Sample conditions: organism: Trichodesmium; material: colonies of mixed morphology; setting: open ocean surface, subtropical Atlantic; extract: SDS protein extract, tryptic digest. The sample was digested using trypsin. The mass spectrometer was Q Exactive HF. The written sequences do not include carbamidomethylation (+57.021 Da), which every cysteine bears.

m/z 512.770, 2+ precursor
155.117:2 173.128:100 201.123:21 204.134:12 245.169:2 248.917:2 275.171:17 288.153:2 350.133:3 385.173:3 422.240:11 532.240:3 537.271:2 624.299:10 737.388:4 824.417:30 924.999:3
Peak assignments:
mz,ion
204.134,y2+ +GK
275.171,y3+ +A
422.240,y4+ +F
537.271,y5+ +D
624.299,y6+ +S
737.388,y7+ +L
824.417,y8+ +S
201.123,b2+ +TV
288.153,b3+ +S
173.128,a2+
350.133,SDF internal
Assignment: TVSLSDFAGK
Est. probability: 0.99
Mods: none | Calculated mass: 1023.5237 Da | Intensity explained: 93% | Bonds covered: 7 of 9 | Residues the ladder does not order: T1-V2, G9-K10